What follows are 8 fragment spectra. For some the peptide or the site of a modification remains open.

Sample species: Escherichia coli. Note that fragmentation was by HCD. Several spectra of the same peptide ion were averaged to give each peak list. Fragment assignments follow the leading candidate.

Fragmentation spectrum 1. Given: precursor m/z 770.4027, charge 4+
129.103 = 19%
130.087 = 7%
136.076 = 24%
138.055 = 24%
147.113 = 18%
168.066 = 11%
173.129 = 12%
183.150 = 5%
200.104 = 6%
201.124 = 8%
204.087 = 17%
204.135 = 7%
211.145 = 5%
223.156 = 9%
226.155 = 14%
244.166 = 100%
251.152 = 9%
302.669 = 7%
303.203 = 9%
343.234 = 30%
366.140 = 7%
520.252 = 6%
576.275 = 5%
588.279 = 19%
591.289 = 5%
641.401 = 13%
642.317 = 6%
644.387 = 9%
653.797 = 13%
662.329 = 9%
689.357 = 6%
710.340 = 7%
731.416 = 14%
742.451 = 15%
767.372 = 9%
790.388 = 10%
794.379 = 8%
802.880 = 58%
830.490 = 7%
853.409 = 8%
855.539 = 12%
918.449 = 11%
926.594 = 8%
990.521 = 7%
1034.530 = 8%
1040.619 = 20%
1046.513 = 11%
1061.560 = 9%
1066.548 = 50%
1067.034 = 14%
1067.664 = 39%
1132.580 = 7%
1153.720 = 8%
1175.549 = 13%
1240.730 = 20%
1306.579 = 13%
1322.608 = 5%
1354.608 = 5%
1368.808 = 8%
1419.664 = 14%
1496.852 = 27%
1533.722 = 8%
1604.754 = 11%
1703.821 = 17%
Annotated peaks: y_2 = 244.166; y_3 = 343.234; y_15 = 1496.852; y_10 = 1040.619; y_12 = 1240.730; y_1-H2O = 129.103; y_1 = 147.113; y_7 = 742.451; y_2-H2O = 226.155; y_6 = 641.401; y_8 = 855.539; y_9 = 926.594; y_11 = 1153.720; y_13 = 1368.808; y_1-NH3 = 130.087
Proposed peptide: IGPDAAQQQEM(+15.99)LNAVGAQSLNALTGQIVPK
ID confidence: 90%
Calculated mass: 3077.5815 Da
Species: Escherichia coli

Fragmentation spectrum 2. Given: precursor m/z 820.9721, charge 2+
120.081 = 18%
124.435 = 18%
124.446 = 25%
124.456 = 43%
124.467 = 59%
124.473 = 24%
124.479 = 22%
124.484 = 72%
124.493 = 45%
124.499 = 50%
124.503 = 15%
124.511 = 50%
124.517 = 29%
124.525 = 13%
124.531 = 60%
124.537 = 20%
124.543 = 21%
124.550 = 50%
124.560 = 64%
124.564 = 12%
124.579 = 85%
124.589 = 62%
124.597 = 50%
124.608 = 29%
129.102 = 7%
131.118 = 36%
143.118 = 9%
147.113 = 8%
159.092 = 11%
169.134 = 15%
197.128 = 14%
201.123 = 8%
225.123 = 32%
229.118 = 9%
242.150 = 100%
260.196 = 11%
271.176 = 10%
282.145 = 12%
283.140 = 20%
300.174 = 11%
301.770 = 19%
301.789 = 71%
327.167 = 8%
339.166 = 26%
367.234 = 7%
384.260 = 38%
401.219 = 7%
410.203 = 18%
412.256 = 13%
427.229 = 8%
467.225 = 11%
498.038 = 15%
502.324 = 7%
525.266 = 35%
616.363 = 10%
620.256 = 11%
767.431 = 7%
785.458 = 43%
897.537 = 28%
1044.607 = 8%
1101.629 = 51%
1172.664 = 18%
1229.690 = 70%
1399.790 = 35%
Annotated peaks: b_2 = 242.150; y_12 = 1229.690; y_10 = 1101.629; a_4 = 384.260; internal-PANLD(+14.02) = 525.266; y_14 = 1399.790; b_2-NH3 = 225.123; y_8 = 897.537; internal-PAN = 283.140; imm(F) = 120.081; y_11 = 1172.664; b_4 = 412.256; b_3-NH3 = 282.145; y_2 = 260.196; y_5 = 616.363; a_3 = 271.176; y_9 = 1044.607; y_1 = 147.113; y_1-H2O = 129.102; y_7-NH3 = 767.431; y_4 = 502.324
Proposed peptide: IQGIGAGFIPANLD(+14.02)LK
ID confidence: 98%
Calculated mass: 1639.9297 Da
Species: Escherichia coli

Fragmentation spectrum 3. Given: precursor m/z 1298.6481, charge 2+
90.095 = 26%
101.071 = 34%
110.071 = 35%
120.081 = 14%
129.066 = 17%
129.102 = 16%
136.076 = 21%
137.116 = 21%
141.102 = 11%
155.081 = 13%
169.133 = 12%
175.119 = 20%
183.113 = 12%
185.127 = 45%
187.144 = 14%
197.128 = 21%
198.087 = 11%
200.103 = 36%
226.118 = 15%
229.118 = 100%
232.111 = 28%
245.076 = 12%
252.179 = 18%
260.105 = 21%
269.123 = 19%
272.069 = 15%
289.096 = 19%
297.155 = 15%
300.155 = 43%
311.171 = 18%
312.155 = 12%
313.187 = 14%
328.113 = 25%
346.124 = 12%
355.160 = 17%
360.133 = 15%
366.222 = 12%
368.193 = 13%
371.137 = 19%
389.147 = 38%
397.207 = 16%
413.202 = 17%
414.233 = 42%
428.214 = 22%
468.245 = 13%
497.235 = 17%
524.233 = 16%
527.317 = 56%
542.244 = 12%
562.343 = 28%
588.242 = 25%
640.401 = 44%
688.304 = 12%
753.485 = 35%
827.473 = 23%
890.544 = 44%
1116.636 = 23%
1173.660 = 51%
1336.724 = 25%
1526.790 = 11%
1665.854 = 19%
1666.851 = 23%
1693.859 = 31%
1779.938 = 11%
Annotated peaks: b_3-H2O = 328.113; y_9 = 827.473; y_1 = 175.119; b_2 = 245.076; b_3 = 346.124; b_5-H2O = 542.244
Proposed peptide: EDTITVTAAPAPQ(+0.98)ESAWGPAATIAAR
ID confidence: 60%
Other contenders: TPQTNSYARKFLMNSQWRPDR, probability 5%; none of these, probability 35%

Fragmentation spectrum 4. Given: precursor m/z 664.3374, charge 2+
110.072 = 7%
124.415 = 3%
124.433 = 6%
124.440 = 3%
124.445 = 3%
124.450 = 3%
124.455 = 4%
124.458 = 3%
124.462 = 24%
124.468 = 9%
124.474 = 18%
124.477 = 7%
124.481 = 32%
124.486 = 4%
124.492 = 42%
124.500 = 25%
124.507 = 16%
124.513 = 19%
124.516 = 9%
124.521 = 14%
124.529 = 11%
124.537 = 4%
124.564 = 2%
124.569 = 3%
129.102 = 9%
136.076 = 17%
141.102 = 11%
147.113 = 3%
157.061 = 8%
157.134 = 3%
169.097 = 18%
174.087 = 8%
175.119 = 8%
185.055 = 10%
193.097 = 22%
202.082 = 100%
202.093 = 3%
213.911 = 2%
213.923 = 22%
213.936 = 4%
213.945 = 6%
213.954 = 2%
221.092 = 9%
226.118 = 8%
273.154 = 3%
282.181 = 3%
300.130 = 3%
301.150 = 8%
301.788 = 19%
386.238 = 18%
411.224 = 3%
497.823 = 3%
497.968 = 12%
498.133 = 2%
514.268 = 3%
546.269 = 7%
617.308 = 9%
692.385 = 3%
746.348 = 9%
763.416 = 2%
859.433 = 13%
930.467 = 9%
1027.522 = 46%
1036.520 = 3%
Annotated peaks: b_2 = 202.082; y_9 = 1027.522; y_3 = 386.238; y_7 = 859.433; b_2-NH3 = 185.055; y_5 = 617.308; y_6 = 746.348; y_8 = 930.467; b_3 = 301.150; a_2 = 174.087; y_4 = 546.269; internal-PAL = 282.181; a_3 = 273.154; y_9++ = 514.268; internal-PALE = 411.224
Proposed peptide: SNVPALEAC(+57.02)PQK(+14.02)
ID confidence: 99%
Calculated mass: 1326.6602 Da
Species: Escherichia coli

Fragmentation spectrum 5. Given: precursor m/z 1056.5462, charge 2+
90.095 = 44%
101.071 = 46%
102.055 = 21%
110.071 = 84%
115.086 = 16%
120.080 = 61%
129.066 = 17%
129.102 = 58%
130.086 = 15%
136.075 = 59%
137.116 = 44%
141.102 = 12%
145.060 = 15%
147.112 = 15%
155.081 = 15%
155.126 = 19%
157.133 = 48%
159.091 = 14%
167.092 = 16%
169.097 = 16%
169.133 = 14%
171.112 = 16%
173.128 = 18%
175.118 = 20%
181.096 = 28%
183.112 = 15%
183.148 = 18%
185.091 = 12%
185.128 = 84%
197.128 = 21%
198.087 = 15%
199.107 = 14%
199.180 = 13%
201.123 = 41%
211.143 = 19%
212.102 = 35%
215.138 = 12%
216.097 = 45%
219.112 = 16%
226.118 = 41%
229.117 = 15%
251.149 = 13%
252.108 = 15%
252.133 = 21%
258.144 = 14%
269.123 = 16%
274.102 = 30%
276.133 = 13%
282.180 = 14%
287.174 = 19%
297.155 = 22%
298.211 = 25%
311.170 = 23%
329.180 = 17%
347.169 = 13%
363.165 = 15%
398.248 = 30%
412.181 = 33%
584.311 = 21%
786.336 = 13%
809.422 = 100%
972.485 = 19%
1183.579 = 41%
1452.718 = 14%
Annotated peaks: y_8 = 809.422; b_2 = 185.128; imm(F) = 120.080; imm(Y) = 136.075; a_2 = 157.133; imm(Q) = 101.071; y_1-H2O = 137.116; y_11 = 1183.579; internal-PQAD = 412.181; y_4 = 398.248; b_3 = 298.211; internal-LSQ-H2O = 311.170; internal-PQA = 297.155; y_6 = 584.311; y_1 = 155.126; y_9 = 972.485; internal-LSQ = 329.180; internal-SQF = 363.165; y_14 = 1452.718
Proposed peptide: ALLSQFPTAPNYPQADGSVK(+8.01)
ID confidence: 90%
Calculated mass: 2111.0779 Da
Species: Escherichia coli

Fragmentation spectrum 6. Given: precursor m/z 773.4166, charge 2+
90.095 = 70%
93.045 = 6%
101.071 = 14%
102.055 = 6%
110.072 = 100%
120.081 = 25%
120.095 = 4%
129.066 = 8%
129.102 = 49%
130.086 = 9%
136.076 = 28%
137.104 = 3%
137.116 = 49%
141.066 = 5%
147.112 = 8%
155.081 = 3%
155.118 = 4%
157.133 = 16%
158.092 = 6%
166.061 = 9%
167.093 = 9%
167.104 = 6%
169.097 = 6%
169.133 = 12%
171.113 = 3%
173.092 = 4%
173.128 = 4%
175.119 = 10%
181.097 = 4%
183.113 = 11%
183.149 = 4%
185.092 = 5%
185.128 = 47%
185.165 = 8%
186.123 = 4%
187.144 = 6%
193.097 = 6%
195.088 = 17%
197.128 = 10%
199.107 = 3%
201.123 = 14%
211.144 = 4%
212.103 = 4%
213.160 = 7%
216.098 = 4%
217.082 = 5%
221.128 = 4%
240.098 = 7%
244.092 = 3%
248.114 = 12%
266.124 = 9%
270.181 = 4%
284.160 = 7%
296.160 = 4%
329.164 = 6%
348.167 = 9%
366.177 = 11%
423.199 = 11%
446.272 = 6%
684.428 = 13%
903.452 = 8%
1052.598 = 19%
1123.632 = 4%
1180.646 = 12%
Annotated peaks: imm(H) = 110.072; y_1 = 185.128; y_10 = 1052.598; a_2 = 201.123; y_6 = 684.428; y_12 = 1180.646; b_4 = 423.199; b_3 = 366.177; internal-HGA = 266.124; b_3-H2O = 348.167; y_11 = 1123.632
Proposed peptide: DIHGAPVGDTLTLAR(+10.01)
ID confidence: 90%
Calculated mass: 1544.8186 Da
Species: Escherichia coli

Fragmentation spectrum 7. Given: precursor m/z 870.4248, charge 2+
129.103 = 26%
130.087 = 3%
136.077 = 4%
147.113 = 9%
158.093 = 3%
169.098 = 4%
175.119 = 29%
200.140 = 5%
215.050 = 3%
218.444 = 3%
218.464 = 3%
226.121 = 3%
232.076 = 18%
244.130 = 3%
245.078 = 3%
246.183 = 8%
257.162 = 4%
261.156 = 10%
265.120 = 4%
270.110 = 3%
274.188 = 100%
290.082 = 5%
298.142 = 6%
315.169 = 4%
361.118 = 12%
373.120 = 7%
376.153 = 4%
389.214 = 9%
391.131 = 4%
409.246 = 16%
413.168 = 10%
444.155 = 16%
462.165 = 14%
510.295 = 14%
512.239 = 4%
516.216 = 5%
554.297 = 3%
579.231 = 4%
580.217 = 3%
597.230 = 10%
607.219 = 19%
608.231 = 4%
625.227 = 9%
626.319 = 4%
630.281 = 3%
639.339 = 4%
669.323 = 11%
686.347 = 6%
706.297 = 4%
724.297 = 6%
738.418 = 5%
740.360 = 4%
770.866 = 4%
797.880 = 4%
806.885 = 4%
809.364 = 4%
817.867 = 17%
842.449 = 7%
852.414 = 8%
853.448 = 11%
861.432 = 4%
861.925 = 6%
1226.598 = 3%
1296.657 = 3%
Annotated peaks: y_1-H2O = 129.103; y_8 = 853.448; y_2 = 261.156; y_1 = 147.113; b_3-NH3 = 298.142; prec-NH3++ = 861.925; b_2 = 200.140; y_14++ = 770.866; b_14++ = 740.360; b_3 = 315.169; prec-H2O++ = 861.432; y_2-NH3 = 244.130; y_12 = 1296.657; y_1-NH3 = 130.087; b_6 = 630.281
Proposed peptide: AKDEADEKDAIATVNK + a sodium ion in place of a proton (+21.982 Da) (site open)
ID confidence: 90%
Species: Escherichia coli

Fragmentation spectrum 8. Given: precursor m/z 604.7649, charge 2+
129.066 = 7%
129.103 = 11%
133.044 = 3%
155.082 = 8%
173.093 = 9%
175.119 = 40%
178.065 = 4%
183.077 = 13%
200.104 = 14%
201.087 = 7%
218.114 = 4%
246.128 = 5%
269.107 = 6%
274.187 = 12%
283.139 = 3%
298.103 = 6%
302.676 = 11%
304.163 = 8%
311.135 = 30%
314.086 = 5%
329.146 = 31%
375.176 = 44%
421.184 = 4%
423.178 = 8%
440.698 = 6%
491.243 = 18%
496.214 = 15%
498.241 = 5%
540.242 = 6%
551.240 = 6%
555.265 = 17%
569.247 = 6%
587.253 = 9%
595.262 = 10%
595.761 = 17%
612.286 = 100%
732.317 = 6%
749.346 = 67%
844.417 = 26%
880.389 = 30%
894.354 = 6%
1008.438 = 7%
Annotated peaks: y_6 = 612.286; y_7 = 749.346; y_7++ = 375.176; y_1 = 175.119; b_3 = 329.146; b_3-H2O = 311.135; y_8 = 880.389; y_5 = 555.265; prec-H2O++ = 595.761; y_9-NH3++ = 496.214; internal-AQ = 200.104; b_2-H2O = 183.077; y_6-NH3 = 595.262; a_2 = 173.093; y_2 = 304.163; y_9 = 1008.438; b_2 = 201.087; y_7-NH3 = 732.317; y_8++ = 440.698; internal-MH = 269.107; y_10++ = 540.242; y_4 = 498.241
Proposed peptide: EAQMHGGGHER
ID confidence: 99%
Calculated mass: 1207.5153 Da
Species: Escherichia coli